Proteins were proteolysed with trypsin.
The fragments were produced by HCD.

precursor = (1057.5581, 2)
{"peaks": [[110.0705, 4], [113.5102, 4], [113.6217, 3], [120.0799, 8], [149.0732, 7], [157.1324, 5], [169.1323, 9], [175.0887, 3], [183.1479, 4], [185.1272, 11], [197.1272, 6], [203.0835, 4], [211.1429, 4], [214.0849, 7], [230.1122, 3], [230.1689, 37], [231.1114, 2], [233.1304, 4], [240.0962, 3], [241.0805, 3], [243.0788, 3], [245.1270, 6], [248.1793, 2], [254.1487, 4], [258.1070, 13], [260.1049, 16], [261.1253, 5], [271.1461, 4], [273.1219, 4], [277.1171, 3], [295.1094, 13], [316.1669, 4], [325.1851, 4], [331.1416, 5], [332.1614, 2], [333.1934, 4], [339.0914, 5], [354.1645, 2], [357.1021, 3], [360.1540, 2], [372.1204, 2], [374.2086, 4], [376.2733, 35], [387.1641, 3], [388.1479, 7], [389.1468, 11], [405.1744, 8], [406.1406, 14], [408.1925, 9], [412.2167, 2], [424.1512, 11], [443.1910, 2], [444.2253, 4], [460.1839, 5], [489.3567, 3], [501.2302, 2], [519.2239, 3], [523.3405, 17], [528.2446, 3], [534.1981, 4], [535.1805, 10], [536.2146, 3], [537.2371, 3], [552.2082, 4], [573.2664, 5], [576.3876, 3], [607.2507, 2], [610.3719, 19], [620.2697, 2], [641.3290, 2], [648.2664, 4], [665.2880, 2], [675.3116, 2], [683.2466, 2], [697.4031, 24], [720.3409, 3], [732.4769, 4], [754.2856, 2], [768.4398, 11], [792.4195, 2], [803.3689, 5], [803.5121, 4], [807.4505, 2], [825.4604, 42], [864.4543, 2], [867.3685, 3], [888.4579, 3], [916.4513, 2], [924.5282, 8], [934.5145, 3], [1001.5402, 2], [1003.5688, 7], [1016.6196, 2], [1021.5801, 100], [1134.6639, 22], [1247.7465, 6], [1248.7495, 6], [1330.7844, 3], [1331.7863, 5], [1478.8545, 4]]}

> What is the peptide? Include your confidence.
LAMQEFM[Oxidation]ILPVGASSFK[TMT6plex]
Match probability: 99%

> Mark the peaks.
imm. F (120.08) | a2 (157.13) | int(PV-CO) (169.13) | int(AM-CO) (175.09) | int(LP-CO) (183.15) | b2 (185.13) | int(PV) (197.13) | int(AM) (203.08) | int(LP) (211.14) | int(QE-CO) (230.11) | cleaved tag (230.17) | int(M[Oxidation]I-CO) (233.13) | int(QE-H2O) (240.10) | int(PVG) (254.15) | int(QE) (258.11) | int(MQ) (260.10) | int(M[Oxidation]I) (261.13) | int(EF) (277.12) | int(FM[Oxidation]) (295.11) | b3 (316.17) | int(PVGA) (325.19) | int(AMQ) (331.14) | int(M[Oxidation]IL) (374.21) | y1 (376.27) | int(QEF-H2O) (387.16) | int(MQE) (389.15) | int(QEF) (405.17) | int(EFM[Oxidation]-H2O) (406.14) | int(FM[Oxidation]I) (408.19) | int(PVGAS) (412.22) | int(EFM[Oxidation]) (424.15) | b4 (444.23) | int(AMQE) (460.18) | y2 (523.34) | int(MQEF) (536.21) | int(EFM[Oxidation]I) (537.24) | int(QEFM[Oxidation]) (552.21) | b5 (573.27) | y3 (610.37) | y4 (697.40) | y5 (768.44) | b7-CH4SO (803.37) | y6-H2O (807.45) | y6 (825.46) | b7 (867.37) | b8-CH4SO (916.45) | y7 (924.53) | y8-H2O (1003.57) | y8 (1021.58) | y9 (1134.66) | y10 (1247.75) | y10 isotope (1248.75) | y11-CH4SO (1330.78) | y11-CH4SO isotope (1331.79)

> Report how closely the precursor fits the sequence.
theoretical_mz=1057.5650; error=-6.5 ppm.

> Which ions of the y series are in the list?
y1, y2, y3, y4, y5, y6, y7, y8, y9 and y10.

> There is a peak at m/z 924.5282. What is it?
Ion y7 is the peak at m/z 924.5282: the last 7 residues (VGASSFK), charge 1+.

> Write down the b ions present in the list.
b2, b3, b4, b5 and b7.